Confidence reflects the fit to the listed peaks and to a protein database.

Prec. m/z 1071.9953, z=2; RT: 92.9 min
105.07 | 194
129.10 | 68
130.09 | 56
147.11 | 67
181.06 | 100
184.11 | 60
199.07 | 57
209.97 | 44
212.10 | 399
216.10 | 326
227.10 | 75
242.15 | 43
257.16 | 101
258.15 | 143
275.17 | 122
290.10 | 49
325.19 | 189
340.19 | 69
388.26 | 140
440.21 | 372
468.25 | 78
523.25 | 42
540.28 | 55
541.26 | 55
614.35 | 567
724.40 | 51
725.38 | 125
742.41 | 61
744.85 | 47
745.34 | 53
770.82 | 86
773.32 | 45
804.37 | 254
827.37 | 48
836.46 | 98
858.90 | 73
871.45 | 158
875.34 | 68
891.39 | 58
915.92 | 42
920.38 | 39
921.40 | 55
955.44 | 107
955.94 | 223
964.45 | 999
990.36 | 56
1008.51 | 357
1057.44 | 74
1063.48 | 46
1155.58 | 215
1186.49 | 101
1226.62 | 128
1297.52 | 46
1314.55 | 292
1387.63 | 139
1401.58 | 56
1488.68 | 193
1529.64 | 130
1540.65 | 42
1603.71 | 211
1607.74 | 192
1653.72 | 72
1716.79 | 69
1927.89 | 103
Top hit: SQPN(deam)LDTC(cam)AFHEQPELQK
Estimated confidence: secure, 99%
Chemical formula: C91H139N25O33S
Theoretical neutral mass: 2141.9688 Da
Precursor error: +3.4 ppm
Bond coverage: 12 of 17
Stretches of unproven order: S1-Q2, N4-L5, D6-C8, P14-E15
Ions assigned: 129.10 y1-H2O, 130.09 y1-NH3, 147.11 y1, 199.07 b2-NH3, 216.10 b2, 227.10 int PE, 242.15 int LQ, 257.16 y2-H2O, 258.15 y2-NH3, 275.17 y2, 340.19 int PEL, 388.26 y3, 468.25 int QPEL, 523.25 b5-H2O, 541.26 b5, 614.35 y5, 724.40 y6-H2O, 725.38 y6-NH3, 742.41 y6, 871.45 y7, 915.92 y15²⁺, 955.44 y16-H2O²⁺, 955.94 y16-NH3²⁺, 964.45 y16²⁺, 1008.51 y8, 1063.48 precursor-NH3²⁺, 1155.58 y9, 1226.62 y10, 1401.58 b12, 1529.64 b13, 1927.89 y16

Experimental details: The sample originates from Homo sapiens. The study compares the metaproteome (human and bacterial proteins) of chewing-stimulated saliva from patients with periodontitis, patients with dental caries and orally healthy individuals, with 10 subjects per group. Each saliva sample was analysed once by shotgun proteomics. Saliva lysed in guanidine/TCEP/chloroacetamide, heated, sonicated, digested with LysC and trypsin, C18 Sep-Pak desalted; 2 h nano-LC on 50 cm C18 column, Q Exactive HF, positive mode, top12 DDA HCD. Sample conditions: material: stimulated saliva; extract: LysC and trypsin digest; method: nano-LC C18 reversed phase, Q Exactive HF, top12 DDA HCD. The digestion used trypsin. Precursors were fragmented using HCD.